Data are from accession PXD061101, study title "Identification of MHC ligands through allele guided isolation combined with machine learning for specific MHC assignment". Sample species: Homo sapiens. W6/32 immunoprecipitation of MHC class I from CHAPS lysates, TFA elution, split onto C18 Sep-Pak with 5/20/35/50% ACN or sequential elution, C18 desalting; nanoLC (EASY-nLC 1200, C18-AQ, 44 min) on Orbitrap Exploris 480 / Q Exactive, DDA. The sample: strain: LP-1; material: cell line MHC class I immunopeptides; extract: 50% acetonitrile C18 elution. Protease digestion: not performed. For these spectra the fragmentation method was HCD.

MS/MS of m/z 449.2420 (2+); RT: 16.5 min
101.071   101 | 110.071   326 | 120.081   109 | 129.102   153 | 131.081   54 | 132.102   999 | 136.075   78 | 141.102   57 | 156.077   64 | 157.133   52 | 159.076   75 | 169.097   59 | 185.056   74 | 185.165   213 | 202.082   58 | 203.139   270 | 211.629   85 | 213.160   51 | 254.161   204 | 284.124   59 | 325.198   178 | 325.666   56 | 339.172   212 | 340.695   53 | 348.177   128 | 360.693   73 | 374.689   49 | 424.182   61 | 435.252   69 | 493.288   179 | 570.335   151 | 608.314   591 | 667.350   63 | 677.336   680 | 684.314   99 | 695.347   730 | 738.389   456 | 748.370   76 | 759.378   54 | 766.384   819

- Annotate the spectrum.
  {"y1 +L": 132.102, "y2 +A": 203.139, "b2 +RP": 254.161, "b3 +A": 325.198, "b4^2 +P": 211.629, "b5 +A": 493.288, "b6 +D": 608.314, "b7 +S": 695.347, "b7^2": 348.177, "b8 +A": 766.384, "b7-H2O": 677.336, "b7-H2O^2": 339.172, "b8-H2O": 748.370, "b8-H2O^2": 374.689, "a7": 667.350, "a8": 738.389, "int. SA-CO": 131.081, "int. PA-CO": 141.102, "int. SA": 159.076, "int. PA": 169.097, "int. PAD": 284.124}

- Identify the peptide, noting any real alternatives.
  RPAPADSAL
P(correct): 99%

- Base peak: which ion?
  m/z 132.102, ion y1, the last residue (L), charge 1+.

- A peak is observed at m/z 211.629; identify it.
  The ion observed at m/z 211.629 is b4^2. It represents the first 4 residues (RPAP), charge 2+.

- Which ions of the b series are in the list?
  b2, b3, b4, b5, b6, b7 and b8.

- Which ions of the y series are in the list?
  y1 and y2.